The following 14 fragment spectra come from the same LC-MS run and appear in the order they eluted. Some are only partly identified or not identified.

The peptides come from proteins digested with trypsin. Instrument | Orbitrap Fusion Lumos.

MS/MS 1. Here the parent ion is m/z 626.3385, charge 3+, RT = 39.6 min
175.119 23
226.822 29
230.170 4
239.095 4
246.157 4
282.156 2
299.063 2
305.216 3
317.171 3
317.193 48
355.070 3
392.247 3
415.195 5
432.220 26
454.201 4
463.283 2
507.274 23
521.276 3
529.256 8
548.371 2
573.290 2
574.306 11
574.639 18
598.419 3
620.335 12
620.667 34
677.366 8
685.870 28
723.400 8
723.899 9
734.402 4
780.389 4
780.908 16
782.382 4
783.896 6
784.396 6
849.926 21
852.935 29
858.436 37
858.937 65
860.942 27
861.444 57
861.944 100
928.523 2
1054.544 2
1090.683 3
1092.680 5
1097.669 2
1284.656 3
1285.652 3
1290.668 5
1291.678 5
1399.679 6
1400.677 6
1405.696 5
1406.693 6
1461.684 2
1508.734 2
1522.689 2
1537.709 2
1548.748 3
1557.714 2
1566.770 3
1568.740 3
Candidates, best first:
1) (tmtpro)-SDVQAAK(tmtpro)DDAAR, carrying a sodium ion in place of a proton (+21.982 Da) at an undetermined site 0.90
Matched peaks:
175.119 23 y1
226.822 29 n/a
230.170 4 n/a
239.095 4 n/a
246.157 4 y2
282.156 2 n/a
299.063 2 n/a
305.216 3 whole tag
317.171 3 n/a
317.193 48 y3
355.070 3 n/a
392.247 3 b1
415.195 5 y4-NH3
432.220 26 y4
454.201 4 n/a
463.283 2 n/a
507.274 23 b2
521.276 3 n/a
529.256 8 n/a
548.371 2 n/a
573.290 2 n/a
574.306 11 n/a
574.639 18 n/a
598.419 3 n/a
620.335 12 parent-H2O+++
620.667 34 parent-NH3+++
677.366 8 n/a
685.870 28 y10++
723.400 8 b8++
723.899 9 b8++ 13C
734.402 4 b4
780.389 4 n/a
780.908 16 b9++
782.382 4 n/a
783.896 6 n/a
784.396 6 n/a
849.926 21 n/a
852.935 29 n/a
858.436 37 n/a
858.937 65 n/a
860.942 27 n/a
861.444 57 n/a
861.944 100 n/a
928.523 2 n/a
1054.544 2 n/a
1090.683 3 n/a
1092.680 5 n/a
1097.669 2 n/a
1284.656 3 n/a
1285.652 3 n/a
1290.668 5 n/a
1291.678 5 n/a
1399.679 6 n/a
1400.677 6 n/a
1405.696 5 n/a
1406.693 6 n/a
1461.684 2 n/a
1508.734 2 n/a
1522.689 2 n/a
1537.709 2 n/a
1548.748 3 n/a
1557.714 2 n/a
1566.770 3 n/a
1568.740 3 n/a

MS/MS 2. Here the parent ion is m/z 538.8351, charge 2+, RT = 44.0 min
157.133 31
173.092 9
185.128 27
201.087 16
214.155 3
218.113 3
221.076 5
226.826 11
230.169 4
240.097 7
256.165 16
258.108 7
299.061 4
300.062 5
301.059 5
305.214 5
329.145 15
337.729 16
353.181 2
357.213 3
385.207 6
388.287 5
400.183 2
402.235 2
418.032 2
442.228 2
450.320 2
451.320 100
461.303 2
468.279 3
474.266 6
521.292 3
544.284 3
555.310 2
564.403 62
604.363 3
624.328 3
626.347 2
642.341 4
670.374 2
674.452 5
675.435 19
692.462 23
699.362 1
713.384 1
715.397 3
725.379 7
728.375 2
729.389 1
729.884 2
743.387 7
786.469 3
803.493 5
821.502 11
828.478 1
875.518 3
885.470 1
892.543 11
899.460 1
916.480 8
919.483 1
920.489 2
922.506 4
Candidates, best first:
1) AIAEQLK(tmtpro) 0.95
PTMs: a TMTpro tag on K7
Explained intensity: 72%
Matched peaks:
157.133 31 a2
173.092 9 int. AE-CO
185.128 27 b2
201.087 16 int. AE
214.155 3 n/a
218.113 3 n/a
221.076 5 n/a
226.826 11 n/a
230.169 4 n/a
240.097 7 int. EQ-H2O
256.165 16 b3
258.108 7 int. EQ
299.061 4 n/a
300.062 5 n/a
301.059 5 n/a
305.214 5 whole tag
329.145 15 int. AEQ
337.729 16 n/a
353.181 2 n/a
357.213 3 a4
385.207 6 b4
388.287 5 n/a
400.183 2 n/a
402.235 2 n/a
418.032 2 n/a
442.228 2 int. IAEQ
450.320 2 n/a
451.320 100 y1
461.303 2 n/a
468.279 3 n/a
474.266 6 n/a
521.292 3 n/a
544.284 3 n/a
555.310 2 n/a
564.403 62 y2
604.363 3 n/a
624.328 3 n/a
626.347 2 b6
642.341 4 n/a
670.374 2 n/a
674.452 5 y3-H2O
675.435 19 y3-NH3
692.462 23 y3
699.362 1 n/a
713.384 1 n/a
715.397 3 n/a
725.379 7 n/a
728.375 2 n/a
729.389 1 n/a
729.884 2 n/a
743.387 7 n/a
786.469 3 n/a
803.493 5 y4-H2O
821.502 11 y4
828.478 1 n/a
875.518 3 y5-NH3
885.470 1 n/a
892.543 11 y5
899.460 1 n/a
916.480 8 n/a
919.483 1 n/a
920.489 2 n/a
922.506 4 n/a

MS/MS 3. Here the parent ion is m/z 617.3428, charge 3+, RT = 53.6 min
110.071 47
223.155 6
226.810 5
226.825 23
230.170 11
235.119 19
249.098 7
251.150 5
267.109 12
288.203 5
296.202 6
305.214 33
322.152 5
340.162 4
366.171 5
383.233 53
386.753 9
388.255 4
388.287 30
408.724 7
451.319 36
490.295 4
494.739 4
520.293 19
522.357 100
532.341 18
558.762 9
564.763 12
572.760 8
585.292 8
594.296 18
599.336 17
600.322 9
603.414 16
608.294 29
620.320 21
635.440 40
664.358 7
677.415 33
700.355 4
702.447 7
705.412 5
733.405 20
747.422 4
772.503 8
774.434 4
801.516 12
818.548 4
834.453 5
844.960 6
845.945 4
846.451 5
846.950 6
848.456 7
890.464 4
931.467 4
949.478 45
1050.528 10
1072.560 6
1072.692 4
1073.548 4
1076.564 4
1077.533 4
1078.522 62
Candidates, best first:
1) (tmtpro)-T(fo)EGLTDEHIAK(tmtpro) 0.80
Matched peaks:
110.071 47 Imm-H
223.155 6 int. HI-CO
226.810 5 n/a
226.825 23 n/a
230.170 11 n/a
235.119 19 n/a
249.098 7 int. EH-H2O
251.150 5 int. HI
267.109 12 int. EH
288.203 5 n/a
296.202 6 n/a
305.214 33 whole tag
322.152 5 n/a
340.162 4 n/a
366.171 5 n/a
383.233 53 n/a
386.753 9 y4++
388.255 4 n/a
388.287 30 n/a
408.724 7 n/a
451.319 36 y1
490.295 4 n/a
494.739 4 n/a
520.293 19 n/a
522.357 100 y2
532.341 18 n/a
558.762 9 n/a
564.763 12 n/a
572.760 8 n/a
585.292 8 n/a
594.296 18 n/a
599.336 17 n/a
600.322 9 n/a
603.414 16 n/a
608.294 29 b8++
620.320 21 b3
635.440 40 y3
664.358 7 n/a
677.415 33 n/a
700.355 4 b10++
702.447 7 n/a
705.412 5 a4
733.405 20 b4
747.422 4 n/a
772.503 8 y4
774.434 4 n/a
801.516 12 n/a
818.548 4 n/a
834.453 5 b5
844.960 6 n/a
845.945 4 n/a
846.451 5 n/a
846.950 6 n/a
848.456 7 n/a
890.464 4 n/a
931.467 4 b6-H2O
949.478 45 b6
1050.528 10 a7
1072.560 6 n/a
1072.692 4 n/a
1073.548 4 n/a
1076.564 4 n/a
1077.533 4 n/a
1078.522 62 b7

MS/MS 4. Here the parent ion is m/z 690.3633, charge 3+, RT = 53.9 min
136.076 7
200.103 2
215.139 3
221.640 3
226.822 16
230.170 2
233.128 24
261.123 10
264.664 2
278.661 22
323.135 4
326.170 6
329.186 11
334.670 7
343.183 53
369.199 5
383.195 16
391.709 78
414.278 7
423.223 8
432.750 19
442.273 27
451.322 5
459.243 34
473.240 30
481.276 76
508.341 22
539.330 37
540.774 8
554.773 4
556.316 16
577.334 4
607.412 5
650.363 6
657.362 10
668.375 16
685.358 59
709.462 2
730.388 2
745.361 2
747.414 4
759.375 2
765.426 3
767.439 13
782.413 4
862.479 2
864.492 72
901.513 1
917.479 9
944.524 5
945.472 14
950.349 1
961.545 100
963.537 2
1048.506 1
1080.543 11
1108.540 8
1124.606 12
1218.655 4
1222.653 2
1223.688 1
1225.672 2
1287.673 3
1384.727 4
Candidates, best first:
1) (tmtpro)-HNEPYYPPVEPARPV 0.99
PTMs: a TMTpro tag on the N-terminus
Explained intensity: 84%
Specificity: one end was not made by the enzyme
Matched peaks:
136.076 7 Imm-Y
200.103 2 n/a
215.139 3 y2
221.640 3 b1++
226.822 16 n/a
230.170 2 n/a
233.128 24 int. PY-CO
261.123 10 int. PY
264.664 2 n/a
278.661 22 b2++
323.135 4 n/a
326.170 6 int. PVE
329.186 11 n/a
334.670 7 b3-NH3++
343.183 53 b3++
369.199 5 n/a
383.195 16 b4-NH3++
391.709 78 b4++
414.278 7 a1
423.223 8 int. PPVE
432.750 19 y8++
442.273 27 b1
451.322 5 n/a
459.243 34 n/a
473.240 30 b5++
481.276 76 y9++
508.341 22 n/a
539.330 37 y5
540.774 8 n/a
554.773 4 b6++
556.316 16 b2
577.334 4 n/a
607.412 5 n/a
650.363 6 y6-H2O
657.362 10 a3
668.375 16 y6
685.358 59 b3
709.462 2 n/a
730.388 2 n/a
745.361 2 n/a
747.414 4 n/a
759.375 2 n/a
765.426 3 n/a
767.439 13 y7
782.413 4 b4
862.479 2 n/a
864.492 72 y8
901.513 1 n/a
917.479 9 a5
944.524 5 y9-NH3
945.472 14 b5
950.349 1 n/a
961.545 100 y9
963.537 2 n/a
1048.506 1 n/a
1080.543 11 a6
1108.540 8 b6
1124.606 12 y10
1218.655 4 n/a
1222.653 2 n/a
1223.688 1 n/a
1225.672 2 n/a
1287.673 3 y11
1384.727 4 y12

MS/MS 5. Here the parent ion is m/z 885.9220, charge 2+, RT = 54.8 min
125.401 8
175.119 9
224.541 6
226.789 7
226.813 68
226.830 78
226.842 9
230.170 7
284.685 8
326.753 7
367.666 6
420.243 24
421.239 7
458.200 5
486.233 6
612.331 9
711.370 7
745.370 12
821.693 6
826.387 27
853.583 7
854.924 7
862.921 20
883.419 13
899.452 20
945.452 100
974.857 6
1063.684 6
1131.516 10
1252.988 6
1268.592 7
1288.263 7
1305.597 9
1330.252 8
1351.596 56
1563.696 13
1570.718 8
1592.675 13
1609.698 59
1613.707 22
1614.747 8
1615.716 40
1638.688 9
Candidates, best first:
1) (tmtpro)-DGYADGWAQAGT(fo)AR 0.85
PTMs: a TMTpro tag on the N-terminus and formylation on T12
Explained intensity: 35%
Matched peaks:
125.401 8 n/a
175.119 9 y1
224.541 6 n/a
226.789 7 n/a
226.813 68 n/a
226.830 78 n/a
226.842 9 n/a
230.170 7 n/a
284.685 8 n/a
326.753 7 n/a
367.666 6 n/a
420.243 24 b1
421.239 7 n/a
458.200 5 n/a
486.233 6 y5-NH3
612.331 9 a3
711.370 7 b4
745.370 12 n/a
821.693 6 n/a
826.387 27 b5
853.583 7 n/a
854.924 7 n/a
862.921 20 n/a
883.419 13 b6
899.452 20 n/a
945.452 100 y9
974.857 6 n/a
1063.684 6 n/a
1131.516 10 y11
1252.988 6 n/a
1268.592 7 b9
1288.263 7 n/a
1305.597 9 n/a
1330.252 8 n/a
1351.596 56 y13
1563.696 13 n/a
1570.718 8 n/a
1592.675 13 n/a
1609.698 59 n/a
1613.707 22 n/a
1614.747 8 n/a
1615.716 40 n/a
1638.688 9 n/a

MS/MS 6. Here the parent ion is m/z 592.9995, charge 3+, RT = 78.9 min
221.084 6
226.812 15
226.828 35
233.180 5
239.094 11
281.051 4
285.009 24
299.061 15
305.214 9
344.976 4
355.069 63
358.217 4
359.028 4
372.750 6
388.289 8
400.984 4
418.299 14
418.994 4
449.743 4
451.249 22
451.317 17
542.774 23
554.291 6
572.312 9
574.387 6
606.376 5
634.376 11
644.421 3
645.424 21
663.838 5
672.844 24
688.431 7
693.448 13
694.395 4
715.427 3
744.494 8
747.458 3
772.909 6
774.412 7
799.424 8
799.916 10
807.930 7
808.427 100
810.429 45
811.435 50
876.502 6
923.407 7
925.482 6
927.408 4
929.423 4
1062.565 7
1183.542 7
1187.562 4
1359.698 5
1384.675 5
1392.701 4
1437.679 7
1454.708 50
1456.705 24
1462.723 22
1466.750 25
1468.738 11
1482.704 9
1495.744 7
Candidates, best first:
1) (tmtpro)-ISEIEADLEK(tmtpro) + a sodium ion in place of a proton (+21.982 Da) (site open) 0.40
Matched peaks:
221.084 6 n/a
226.812 15 n/a
226.828 35 n/a
233.180 5 n/a
239.094 11 n/a
281.051 4 n/a
285.009 24 n/a
299.061 15 n/a
305.214 9 whole tag
344.976 4 n/a
355.069 63 n/a
358.217 4 y3++
359.028 4 n/a
372.750 6 n/a
388.289 8 n/a
400.984 4 n/a
418.299 14 b1
418.994 4 n/a
449.743 4 n/a
451.249 22 y5++
451.317 17 y1
542.774 23 n/a
554.291 6 n/a
572.312 9 y7++
574.387 6 n/a
606.376 5 a3
634.376 11 b3
644.421 3 n/a
645.424 21 n/a
663.838 5 n/a
672.844 24 n/a
688.431 7 n/a
693.448 13 n/a
694.395 4 n/a
715.427 3 y3
744.494 8 n/a
747.458 3 b4
772.909 6 n/a
774.412 7 n/a
799.424 8 n/a
799.916 10 n/a
807.930 7 n/a
808.427 100 n/a
810.429 45 n/a
811.435 50 n/a
876.502 6 b5
923.407 7 n/a
925.482 6 n/a
927.408 4 n/a
929.423 4 n/a
1062.565 7 b7
1183.542 7 n/a
1187.562 4 n/a
1359.698 5 y9
1384.675 5 n/a
1392.701 4 n/a
1437.679 7 n/a
1454.708 50 n/a
1456.705 24 n/a
1462.723 22 n/a
1466.750 25 n/a
1468.738 11 n/a
1482.704 9 n/a
1495.744 7 n/a

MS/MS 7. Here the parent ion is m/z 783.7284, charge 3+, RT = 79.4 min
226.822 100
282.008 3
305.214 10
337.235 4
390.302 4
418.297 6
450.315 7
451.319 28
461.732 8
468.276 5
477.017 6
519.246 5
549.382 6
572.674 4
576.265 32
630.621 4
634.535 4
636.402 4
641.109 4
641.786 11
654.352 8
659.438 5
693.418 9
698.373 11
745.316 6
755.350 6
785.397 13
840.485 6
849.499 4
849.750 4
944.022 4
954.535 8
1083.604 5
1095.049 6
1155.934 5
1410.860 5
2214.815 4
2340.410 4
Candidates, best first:
1) (tmtpro)-YWMHN(deam)NMLNFGGQK(tmtpro) 0.90
2) (tmtpro)-YWMHNN(deam)MLNFGGQK(tmtpro) 0.10
The doubt is over which residue is modified.
PTMs: a TMTpro tag on the N-terminus, deamidation on N5 and a TMTpro tag on K14
Explained intensity: 42%
Organism: Bdellovibrio bacteriovorus
Matched peaks under the best match:
226.822 100 n/a
282.008 3 n/a
305.214 10 whole tag
337.235 4 n/a
390.302 4 n/a
418.297 6 n/a
450.315 7 n/a
451.319 28 y1
461.732 8 b4++
468.276 5 b1
477.017 6 n/a
519.246 5 b5++
549.382 6 n/a
572.674 4 n/a
576.265 32 b6++
630.621 4 n/a
634.535 4 n/a
636.402 4 y3
641.109 4 n/a
641.786 11 b7++
654.352 8 b2
659.438 5 n/a
693.418 9 y4
698.373 11 n/a
745.316 6 n/a
755.350 6 b9++
785.397 13 b3
840.485 6 y5
849.499 4 n/a
849.750 4 n/a
944.022 4 n/a
954.535 8 y6
1083.604 5 n/a
1095.049 6 n/a
1155.934 5 n/a
1410.860 5 n/a
2214.815 4 n/a
2340.410 4 n/a

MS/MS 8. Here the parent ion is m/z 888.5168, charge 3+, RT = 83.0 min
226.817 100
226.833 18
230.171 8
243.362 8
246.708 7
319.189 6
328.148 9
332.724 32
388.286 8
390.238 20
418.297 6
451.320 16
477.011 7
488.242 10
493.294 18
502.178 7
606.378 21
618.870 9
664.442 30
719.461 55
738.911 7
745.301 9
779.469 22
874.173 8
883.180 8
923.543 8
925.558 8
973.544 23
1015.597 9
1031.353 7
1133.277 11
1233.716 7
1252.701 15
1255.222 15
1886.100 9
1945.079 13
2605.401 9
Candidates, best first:
1) (tmtpro)-STILPETIGLTFAVHN(deam)GRK(tmtpro) 0.90
PTMs: a TMTpro tag on the N-terminus, deamidation on N16 and a TMTpro tag on K19
Explained intensity: 42%
Organism: Bdellovibrio bacteriovorus
Matched peaks:
226.817 100 n/a
226.833 18 n/a
230.171 8 n/a
243.362 8 n/a
246.708 7 n/a
319.189 6 n/a
328.148 9 int. PET
332.724 32 y3++
388.286 8 n/a
390.238 20 y4++
418.297 6 n/a
451.320 16 y1
477.011 7 n/a
488.242 10 n/a
493.294 18 b2
502.178 7 n/a
606.378 21 b3
618.870 9 n/a
664.442 30 y3
719.461 55 b4
738.911 7 n/a
745.301 9 n/a
779.469 22 y4
874.173 8 n/a
883.180 8 n/a
923.543 8 n/a
925.558 8 n/a
973.544 23 n/a
1015.597 9 y6
1031.353 7 n/a
1133.277 11 n/a
1233.716 7 n/a
1252.701 15 n/a
1255.222 15 n/a
1886.100 9 n/a
1945.079 13 y15
2605.401 9 n/a

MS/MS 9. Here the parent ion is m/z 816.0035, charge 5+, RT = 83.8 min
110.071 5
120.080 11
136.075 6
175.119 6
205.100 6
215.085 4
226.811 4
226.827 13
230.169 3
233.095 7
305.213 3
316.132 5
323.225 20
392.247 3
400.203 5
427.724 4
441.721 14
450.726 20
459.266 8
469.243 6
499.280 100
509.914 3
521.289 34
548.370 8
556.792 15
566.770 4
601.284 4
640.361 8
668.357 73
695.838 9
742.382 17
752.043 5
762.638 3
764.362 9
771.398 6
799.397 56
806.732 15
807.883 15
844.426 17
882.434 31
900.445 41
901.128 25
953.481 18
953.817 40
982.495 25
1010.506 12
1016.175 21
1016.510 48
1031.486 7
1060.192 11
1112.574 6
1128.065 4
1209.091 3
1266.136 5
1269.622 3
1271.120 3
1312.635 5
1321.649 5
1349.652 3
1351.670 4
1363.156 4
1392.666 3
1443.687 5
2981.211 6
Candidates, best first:
1) (tmtpro)-FRSEFMTMTSGTGLLYSTFSHYDDVRPGEVGQR 0.90
PTMs: a TMTpro tag on the N-terminus
Explained intensity: 33%
Specificity: one end was not made by the enzyme
Matched peaks:
110.071 5 Imm-H
120.080 11 Imm-F
136.075 6 Imm-Y
175.119 6 y1
205.100 6 n/a
215.085 4 n/a
226.811 4 n/a
226.827 13 n/a
230.169 3 n/a
233.095 7 n/a
305.213 3 whole tag
316.132 5 n/a
323.225 20 n/a
392.247 3 n/a
400.203 5 n/a
427.724 4 n/a
441.721 14 n/a
450.726 20 n/a
459.266 8 y4
469.243 6 n/a
499.280 100 y9++
509.914 3 y13+++
521.289 34 n/a
548.370 8 n/a
556.792 15 y10++
566.770 4 n/a
601.284 4 n/a
640.361 8 n/a
668.357 73 n/a
695.838 9 y12++
742.382 17 y7
752.043 5 n/a
762.638 3 n/a
764.362 9 y13++
771.398 6 n/a
799.397 56 y21+++
806.732 15 n/a
807.883 15 y14++
844.426 17 n/a
882.434 31 n/a
900.445 41 n/a
901.128 25 n/a
953.481 18 n/a
953.817 40 n/a
982.495 25 b15++
1010.506 12 n/a
1016.175 21 n/a
1016.510 48 n/a
1031.486 7 n/a
1060.192 11 n/a
1112.574 6 y10
1128.065 4 n/a
1209.091 3 n/a
1266.136 5 n/a
1269.622 3 n/a
1271.120 3 n/a
1312.635 5 n/a
1321.649 5 n/a
1349.652 3 n/a
1351.670 4 n/a
1363.156 4 n/a
1392.666 3 n/a
1443.687 5 n/a
2981.211 6 n/a

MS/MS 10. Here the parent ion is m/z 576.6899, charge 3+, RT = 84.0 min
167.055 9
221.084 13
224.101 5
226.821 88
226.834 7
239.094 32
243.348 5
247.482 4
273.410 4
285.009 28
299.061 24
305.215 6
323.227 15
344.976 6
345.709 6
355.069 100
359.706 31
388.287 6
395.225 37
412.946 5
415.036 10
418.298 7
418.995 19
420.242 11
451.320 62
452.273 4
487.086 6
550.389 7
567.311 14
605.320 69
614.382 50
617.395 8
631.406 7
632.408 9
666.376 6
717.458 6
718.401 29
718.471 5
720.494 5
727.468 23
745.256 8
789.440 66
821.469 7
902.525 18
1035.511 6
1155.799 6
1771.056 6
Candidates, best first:
1) (tmtpro)-S(fo)ANIALVLYK(tmtpro) 0.90
PTMs: a TMTpro tag on the N-terminus, formylation on S1 and a TMTpro tag on K10
Explained intensity: 37%
Matched peaks:
167.055 9 n/a
221.084 13 n/a
224.101 5 n/a
226.821 88 n/a
226.834 7 n/a
239.094 32 n/a
243.348 5 n/a
247.482 4 n/a
273.410 4 n/a
285.009 28 n/a
299.061 24 n/a
305.215 6 whole tag
323.227 15 n/a
344.976 6 n/a
345.709 6 n/a
355.069 100 n/a
359.706 31 n/a
388.287 6 n/a
395.225 37 n/a
412.946 5 n/a
415.036 10 n/a
418.298 7 n/a
418.995 19 n/a
420.242 11 b1
451.320 62 y1
452.273 4 n/a
487.086 6 n/a
550.389 7 n/a
567.311 14 n/a
605.320 69 b3
614.382 50 y2
617.395 8 n/a
631.406 7 n/a
632.408 9 n/a
666.376 6 n/a
717.458 6 n/a
718.401 29 b4
718.471 5 n/a
720.494 5 n/a
727.468 23 y3
745.256 8 n/a
789.440 66 b5
821.469 7 n/a
902.525 18 b6
1035.511 6 n/a
1155.799 6 n/a
1771.056 6 n/a

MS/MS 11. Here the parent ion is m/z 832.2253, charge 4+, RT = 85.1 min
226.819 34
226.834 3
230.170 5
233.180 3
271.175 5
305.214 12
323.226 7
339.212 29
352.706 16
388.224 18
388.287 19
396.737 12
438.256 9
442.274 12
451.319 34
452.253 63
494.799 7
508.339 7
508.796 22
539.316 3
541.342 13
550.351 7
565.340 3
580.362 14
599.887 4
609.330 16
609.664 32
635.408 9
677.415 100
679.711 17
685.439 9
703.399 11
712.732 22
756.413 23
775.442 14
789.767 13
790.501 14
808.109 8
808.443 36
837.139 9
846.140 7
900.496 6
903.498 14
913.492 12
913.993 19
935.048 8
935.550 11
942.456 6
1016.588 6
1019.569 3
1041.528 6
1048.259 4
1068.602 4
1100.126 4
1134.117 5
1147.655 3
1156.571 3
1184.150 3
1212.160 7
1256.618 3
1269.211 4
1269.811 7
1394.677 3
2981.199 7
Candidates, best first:
1) (tmtpro)-EMETFVN(deam)THK(tmtpro)PLVMVGILPEK(tmtpro) 0.95
PTMs: a TMTpro tag on the N-terminus, deamidation on N7, a TMTpro tag on K10 and a TMTpro tag on K21
Explained intensity: 46%
Organism: Bdellovibrio bacteriovorus
Matched peaks:
226.819 34 n/a
226.834 3 n/a
230.170 5 n/a
233.180 3 n/a
271.175 5 n/a
305.214 12 whole tag
323.226 7 n/a
339.212 29 y3++
352.706 16 n/a
388.224 18 n/a
388.287 19 n/a
396.737 12 n/a
438.256 9 n/a
442.274 12 n/a
451.319 34 y1
452.253 63 n/a
494.799 7 n/a
508.339 7 n/a
508.796 22 n/a
539.316 3 n/a
541.342 13 n/a
550.351 7 n/a
565.340 3 n/a
580.362 14 y2
599.887 4 n/a
609.330 16 n/a
609.664 32 b10+++
635.408 9 n/a
677.415 100 y3
679.711 17 b12+++
685.439 9 n/a
703.399 11 n/a
712.732 22 b13+++
756.413 23 b14+++
775.442 14 n/a
789.767 13 n/a
790.501 14 y4
808.109 8 n/a
808.443 36 b16+++
837.139 9 n/a
846.140 7 b17+++
900.496 6 n/a
903.498 14 n/a
913.492 12 n/a
913.993 19 b10++
935.048 8 n/a
935.550 11 n/a
942.456 6 b5
1016.588 6 n/a
1019.569 3 n/a
1041.528 6 b6
1048.259 4 n/a
1068.602 4 b13++
1100.126 4 n/a
1134.117 5 b14++
1147.655 3 n/a
1156.571 3 b7
1184.150 3 n/a
1212.160 7 b16++
1256.618 3 n/a
1269.211 4 n/a
1269.811 7 n/a
1394.677 3 b9
2981.199 7 n/a

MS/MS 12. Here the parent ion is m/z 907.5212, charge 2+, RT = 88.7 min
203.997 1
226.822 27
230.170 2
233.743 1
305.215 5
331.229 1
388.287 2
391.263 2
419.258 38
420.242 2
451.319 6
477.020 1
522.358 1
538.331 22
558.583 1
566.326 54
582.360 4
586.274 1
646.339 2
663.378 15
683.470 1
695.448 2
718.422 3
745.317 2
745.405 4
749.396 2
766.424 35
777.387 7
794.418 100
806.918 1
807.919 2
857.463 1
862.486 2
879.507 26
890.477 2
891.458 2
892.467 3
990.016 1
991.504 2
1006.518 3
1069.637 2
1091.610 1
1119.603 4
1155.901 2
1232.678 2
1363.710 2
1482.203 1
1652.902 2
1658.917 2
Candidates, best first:
1) (tmtpro)-S(fo)PEVFNLIMK(tmtpro) 0.40
Matched peaks:
203.997 1 n/a
226.822 27 n/a
230.170 2 n/a
233.743 1 n/a
305.215 5 whole tag
331.229 1 n/a
388.287 2 n/a
391.263 2 n/a
419.258 38 n/a
420.242 2 b1
451.319 6 y1
477.020 1 n/a
522.358 1 n/a
538.331 22 n/a
558.583 1 n/a
566.326 54 n/a
582.360 4 y2
586.274 1 n/a
646.339 2 b3
663.378 15 n/a
683.470 1 n/a
695.448 2 y3
718.422 3 n/a
745.317 2 n/a
745.405 4 b4
749.396 2 n/a
766.424 35 n/a
777.387 7 n/a
794.418 100 n/a
806.918 1 n/a
807.919 2 n/a
857.463 1 n/a
862.486 2 n/a
879.507 26 n/a
890.477 2 n/a
891.458 2 n/a
892.467 3 b5
990.016 1 n/a
991.504 2 n/a
1006.518 3 b6
1069.637 2 y6
1091.610 1 a7
1119.603 4 b7
1155.901 2 n/a
1232.678 2 b8
1363.710 2 b9
1482.203 1 n/a
1652.902 2 n/a
1658.917 2 n/a

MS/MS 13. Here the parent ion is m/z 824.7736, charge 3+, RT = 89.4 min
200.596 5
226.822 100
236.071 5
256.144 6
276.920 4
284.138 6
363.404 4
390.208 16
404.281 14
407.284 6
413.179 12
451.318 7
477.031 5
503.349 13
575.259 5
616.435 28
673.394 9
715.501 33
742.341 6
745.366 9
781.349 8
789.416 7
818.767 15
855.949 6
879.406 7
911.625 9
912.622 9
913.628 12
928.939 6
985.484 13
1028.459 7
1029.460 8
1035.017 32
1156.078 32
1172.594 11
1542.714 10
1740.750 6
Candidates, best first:
1) (tmtpro)-VVLVPVPWEVTTSYGEGASR, carrying a sodium ion in place of a proton (+21.982 Da) at an undetermined site 0.40
Matched peaks:
200.596 5 n/a
226.822 100 n/a
236.071 5 n/a
256.144 6 int. PW-CO
276.920 4 n/a
284.138 6 int. PW
363.404 4 n/a
390.208 16 y4
404.281 14 b1
407.284 6 n/a
413.179 12 n/a
451.318 7 n/a
477.031 5 n/a
503.349 13 b2
575.259 5 n/a
616.435 28 b3
673.394 9 n/a
715.501 33 b4
742.341 6 n/a
745.366 9 n/a
781.349 8 y14++
789.416 7 n/a
818.767 15 parent-H2O+++
855.949 6 n/a
879.406 7 y16++
911.625 9 b6
912.622 9 b6 13C
913.628 12 n/a
928.939 6 y17++
985.484 13 y18++
1028.459 7 y10
1029.460 8 y10 13C
1035.017 32 y19++
1156.078 32 n/a
1172.594 11 n/a
1542.714 10 n/a
1740.750 6 n/a

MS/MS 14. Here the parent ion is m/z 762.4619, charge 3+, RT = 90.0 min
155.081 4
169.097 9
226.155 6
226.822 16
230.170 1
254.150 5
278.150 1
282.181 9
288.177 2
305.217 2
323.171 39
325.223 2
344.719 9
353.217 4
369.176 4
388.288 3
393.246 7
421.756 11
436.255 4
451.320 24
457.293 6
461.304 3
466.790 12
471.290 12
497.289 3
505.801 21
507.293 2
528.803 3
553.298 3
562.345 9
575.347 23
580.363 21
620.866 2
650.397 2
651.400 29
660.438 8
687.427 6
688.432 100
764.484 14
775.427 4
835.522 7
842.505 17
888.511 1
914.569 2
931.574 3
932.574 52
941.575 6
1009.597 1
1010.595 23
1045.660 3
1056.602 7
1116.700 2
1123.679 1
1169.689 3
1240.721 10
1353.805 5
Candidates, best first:
1) (tmtpro)-GVNLPGVS(fo)IALPALAEK(tmtpro) 0.90
PTMs: a TMTpro tag on the N-terminus, formylation on S8 and a TMTpro tag on K17
Explained intensity: 66%
Matched peaks:
155.081 4 int. PG
169.097 9 int. PA
226.155 6 n/a
226.822 16 n/a
230.170 1 n/a
254.150 5 int. PGV
278.150 1 n/a
282.181 9 int. ALP
288.177 2 n/a
305.217 2 whole tag
323.171 39 n/a
325.223 2 n/a
344.719 9 n/a
353.217 4 int. ALPA
369.176 4 int. PGVS(fo)
388.288 3 n/a
393.246 7 n/a
421.756 11 n/a
436.255 4 n/a
451.320 24 y1
457.293 6 n/a
461.304 3 b2
466.790 12 y6++
471.290 12 n/a
497.289 3 n/a
505.801 21 n/a
507.293 2 n/a
528.803 3 n/a
553.298 3 int. PGVS(fo)IA
562.345 9 n/a
575.347 23 b3
580.363 21 y2
620.866 2 n/a
650.397 2 n/a
651.400 29 y3
660.438 8 a4
687.427 6 n/a
688.432 100 b4
764.484 14 y4
775.427 4 n/a
835.522 7 y5
842.505 17 b6
888.511 1 n/a
914.569 2 y6-H2O
931.574 3 n/a
932.574 52 y6
941.575 6 b7
1009.597 1 n/a
1010.595 23 n/a
1045.660 3 y7
1056.602 7 b8
1116.700 2 y8
1123.679 1 n/a
1169.689 3 b9
1240.721 10 b10
1353.805 5 b11